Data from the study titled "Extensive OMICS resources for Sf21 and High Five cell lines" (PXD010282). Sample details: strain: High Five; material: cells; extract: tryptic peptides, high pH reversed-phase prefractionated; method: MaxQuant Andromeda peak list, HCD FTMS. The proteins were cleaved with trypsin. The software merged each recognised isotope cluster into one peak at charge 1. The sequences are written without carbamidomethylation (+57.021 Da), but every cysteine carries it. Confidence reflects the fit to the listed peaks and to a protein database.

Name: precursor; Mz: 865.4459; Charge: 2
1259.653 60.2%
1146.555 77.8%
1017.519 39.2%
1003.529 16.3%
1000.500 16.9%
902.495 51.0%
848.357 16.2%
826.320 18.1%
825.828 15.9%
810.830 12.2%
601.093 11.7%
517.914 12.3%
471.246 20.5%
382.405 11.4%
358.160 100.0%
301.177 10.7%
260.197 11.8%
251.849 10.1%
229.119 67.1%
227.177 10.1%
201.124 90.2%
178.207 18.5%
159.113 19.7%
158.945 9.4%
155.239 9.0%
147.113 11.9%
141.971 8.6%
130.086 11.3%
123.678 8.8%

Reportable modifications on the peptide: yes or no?
Yes. Modification entry: deamidation on N7.

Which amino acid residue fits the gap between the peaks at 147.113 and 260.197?
Taking the difference yields 113.084, in agreement with leucine or isoleucine (L/I), residue mass 113.084.

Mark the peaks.
  358.16 b3
  201.12 a2
  1146.56 y9
  229.12 b2
  1259.65 y10
  902.50 y7
  1017.52 y8
  471.25 b4
  1000.50 y8-NH3
  147.11 y1
  260.20 y2
  130.09 y1-NH3
  227.18 internal LI

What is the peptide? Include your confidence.
* DLELIEN(deam)DRLEELK (98%)

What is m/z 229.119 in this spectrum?
The ion at m/z 229.119 is b2, corresponding to the first 2 residues (DL), charge 1+.

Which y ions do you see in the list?
y1, y2, y7, y8, y9 and y10.

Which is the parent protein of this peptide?
Uncharacterized protein LOC113505135 (LOC113505135, A0A7E5WSA1, Trichoplusia ni), residues 848 to 861.

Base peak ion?
The peak at m/z 358.160 belongs to b3, i.e. the first 3 residues (DLE), charge 1+.